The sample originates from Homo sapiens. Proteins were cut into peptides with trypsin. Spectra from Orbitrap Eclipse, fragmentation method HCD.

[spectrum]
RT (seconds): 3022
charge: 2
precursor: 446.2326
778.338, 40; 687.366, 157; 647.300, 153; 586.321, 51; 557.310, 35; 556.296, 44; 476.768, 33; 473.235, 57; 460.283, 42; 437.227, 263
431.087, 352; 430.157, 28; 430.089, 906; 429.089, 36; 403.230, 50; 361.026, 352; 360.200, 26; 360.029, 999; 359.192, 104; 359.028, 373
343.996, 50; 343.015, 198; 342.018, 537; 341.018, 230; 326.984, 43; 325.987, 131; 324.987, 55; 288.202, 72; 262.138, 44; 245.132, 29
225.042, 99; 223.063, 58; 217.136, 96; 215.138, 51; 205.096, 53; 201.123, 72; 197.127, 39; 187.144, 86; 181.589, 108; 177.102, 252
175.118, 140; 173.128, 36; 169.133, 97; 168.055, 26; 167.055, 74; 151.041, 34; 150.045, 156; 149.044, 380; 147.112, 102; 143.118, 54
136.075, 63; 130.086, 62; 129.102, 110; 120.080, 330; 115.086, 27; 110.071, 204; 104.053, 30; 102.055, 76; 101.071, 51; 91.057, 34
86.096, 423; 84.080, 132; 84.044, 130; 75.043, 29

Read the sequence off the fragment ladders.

The 2+ precursor at m/z 446.2326 corresponds to a neutral mass of 890.451 Da.

y-ion series, C-terminus onward, starting at 19.018 (water plus a proton):
y1 147.112: +128.094 = K
y2 262.138: +115.026 = D
y3 359.192: +97.054 = P
y4 473.235: +114.043 = N
y5 586.321: +113.086 = L/I
y6 687.366: +101.045 = T
Remainder from the last y ion to MH+: 204.09 = possibly F + G (order not shown)

What the steps support is <204.09>TLNPDK; they leave the rest open. L stands for leucine or isoleucine, which have the same mass.

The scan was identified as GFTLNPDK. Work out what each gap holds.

204.09: GF, 204.090 by calculation
Its calculated mass is 890.450 Da, and the precursor gives 890.451.

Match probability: 99%
Annotation: 84.080 immonium K-NH3 | 86.096 immonium L/I | 120.080 immonium F | 129.102 y1-H2O+ | 130.086 y1-NH3+ | 147.112 y1+ | 177.102 a2+ | 205.096 b2+ | 262.138 y2+ | 359.192 y3+ | 437.227 parent-H2O++ | 473.235 y4+ | 586.321 y5+ | 687.366 y6+